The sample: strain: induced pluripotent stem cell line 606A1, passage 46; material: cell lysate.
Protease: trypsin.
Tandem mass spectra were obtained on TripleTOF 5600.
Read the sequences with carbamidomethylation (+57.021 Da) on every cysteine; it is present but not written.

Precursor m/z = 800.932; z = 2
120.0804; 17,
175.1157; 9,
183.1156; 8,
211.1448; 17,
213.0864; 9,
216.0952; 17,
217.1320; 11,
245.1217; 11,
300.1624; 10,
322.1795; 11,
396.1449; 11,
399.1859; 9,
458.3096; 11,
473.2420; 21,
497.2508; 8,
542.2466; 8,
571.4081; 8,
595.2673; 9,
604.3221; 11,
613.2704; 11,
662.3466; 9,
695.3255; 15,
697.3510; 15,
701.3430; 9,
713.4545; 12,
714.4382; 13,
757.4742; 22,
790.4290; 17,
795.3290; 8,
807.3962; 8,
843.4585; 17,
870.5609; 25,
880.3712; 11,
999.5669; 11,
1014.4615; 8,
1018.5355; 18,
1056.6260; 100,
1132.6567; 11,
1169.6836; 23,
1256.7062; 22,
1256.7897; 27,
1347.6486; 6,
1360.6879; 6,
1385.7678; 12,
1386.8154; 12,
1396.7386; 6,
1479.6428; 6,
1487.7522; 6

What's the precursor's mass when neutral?
1599.849 Da, found by subtracting 1.00728 from the m/z and multiplying the difference by 2.

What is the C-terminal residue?
R (arginine).

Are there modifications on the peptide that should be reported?
No, none.

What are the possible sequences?
#1 NTESLGELWLGLLR, 99%

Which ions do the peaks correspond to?
1056.6260 y9, 870.5609 y7, 1169.6836 y10, 757.4742 y6, 216.0952 b2, 1385.7678 y12, 458.3096 y4, 175.1157 y1